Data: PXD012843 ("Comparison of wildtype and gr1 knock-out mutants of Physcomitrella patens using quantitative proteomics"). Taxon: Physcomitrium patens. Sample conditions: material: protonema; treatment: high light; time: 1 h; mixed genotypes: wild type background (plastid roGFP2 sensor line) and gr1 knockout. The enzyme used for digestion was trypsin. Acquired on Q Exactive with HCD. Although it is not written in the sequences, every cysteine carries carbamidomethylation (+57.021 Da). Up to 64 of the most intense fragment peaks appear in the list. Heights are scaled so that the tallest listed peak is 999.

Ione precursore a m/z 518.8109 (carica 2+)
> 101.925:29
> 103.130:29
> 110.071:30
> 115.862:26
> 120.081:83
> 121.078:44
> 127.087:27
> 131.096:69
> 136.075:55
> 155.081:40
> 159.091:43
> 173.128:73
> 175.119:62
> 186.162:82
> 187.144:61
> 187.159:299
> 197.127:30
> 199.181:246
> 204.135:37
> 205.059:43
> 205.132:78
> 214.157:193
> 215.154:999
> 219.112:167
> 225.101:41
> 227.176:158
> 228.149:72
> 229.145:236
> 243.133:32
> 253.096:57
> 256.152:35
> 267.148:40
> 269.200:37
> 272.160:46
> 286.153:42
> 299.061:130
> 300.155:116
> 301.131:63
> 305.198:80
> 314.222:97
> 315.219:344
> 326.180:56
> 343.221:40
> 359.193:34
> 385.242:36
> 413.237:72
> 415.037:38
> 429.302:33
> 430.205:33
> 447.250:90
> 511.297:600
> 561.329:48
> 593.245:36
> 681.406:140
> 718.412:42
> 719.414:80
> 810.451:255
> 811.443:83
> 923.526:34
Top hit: ILEGLPAPAR, 99%
Mods: none
Chemical formula: C47H81N13O13
Intensity explained: 29%
Order not shown by the fragments: P6-A9
Assigned peaks: 511.297 [y5], 810.451 [y8], 199.181 [a2], 227.176 [b2], 681.406 [y7], 300.155 [int. LEG], 413.237 [b4], 175.119 [y1], 326.180 [y3-17], 385.242 [a4], 256.152 [y5(2+)], 923.526 [y9]